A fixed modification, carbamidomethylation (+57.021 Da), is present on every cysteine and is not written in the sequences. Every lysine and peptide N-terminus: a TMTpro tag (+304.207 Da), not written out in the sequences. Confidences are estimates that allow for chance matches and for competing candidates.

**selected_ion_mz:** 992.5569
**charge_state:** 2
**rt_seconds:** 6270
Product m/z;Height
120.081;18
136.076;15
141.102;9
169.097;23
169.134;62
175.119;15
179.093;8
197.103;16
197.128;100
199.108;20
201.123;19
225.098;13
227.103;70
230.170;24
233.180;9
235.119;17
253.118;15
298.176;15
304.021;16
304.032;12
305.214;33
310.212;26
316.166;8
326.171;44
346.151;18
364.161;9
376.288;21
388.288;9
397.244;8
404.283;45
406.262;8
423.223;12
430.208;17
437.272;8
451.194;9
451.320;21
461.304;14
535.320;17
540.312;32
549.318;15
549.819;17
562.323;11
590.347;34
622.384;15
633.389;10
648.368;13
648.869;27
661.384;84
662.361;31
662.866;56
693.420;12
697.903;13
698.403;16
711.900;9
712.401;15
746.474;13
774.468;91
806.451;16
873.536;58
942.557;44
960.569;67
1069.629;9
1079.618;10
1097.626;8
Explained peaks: 774.468 = b5, 661.384 = b4, 960.569 = b7, 873.536 = b6, 404.283 = b1, 942.557 = b7-H2O, 326.171 = internal PEV, 590.347 = b3, 305.214 = intact tag, 540.312 = b8-H2O++, 662.361 = b10++, 310.212 = internal PVI, 376.288 = a1, 346.151 = internal HPE-H2O, 120.081 = imm F, 549.819 = b8++ 13C, 712.401 = b11++ 13C, 253.118 = y2, 549.318 = b8++, 461.304 = b2, 746.474 = a5, 423.223 = internal PEVP, 562.323 = y5, 633.389 = a4, 1079.618 = b8-H2O, 451.194 = internal SHPE, 364.161 = internal HPE, 711.900 = b11++, 1069.629 = a8, 397.244 = internal PVIS, 1097.626 = b8
Call: VGEALVSHPEVPVISF (99%)
Mods: only the fixed ones
Mass error: -0.5 ppm
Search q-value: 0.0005
Observed mass: 1983.099 Da
Order not shown by the fragments: P9-E10, P12-I14, S15-F16

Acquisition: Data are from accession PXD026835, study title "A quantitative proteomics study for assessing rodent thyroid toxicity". Taxonomy: Rattus norvegicus. Tissue lysed in RIPA buffer with inhibitors; SP3 digestion with trypsin; TMTpro 16-plex labelling; two fractions; nano-LC (UltiMate 3000, NanoMate ESI) on Q Exactive HF, top-15 data-dependent acquisition. Experimental condition: strain: Wistar (RjHan:WI), male; material: liver; fraction: 1. Digestion was done with trypsin. MS instrument: Q Exactive HF | fragmentation: HCD.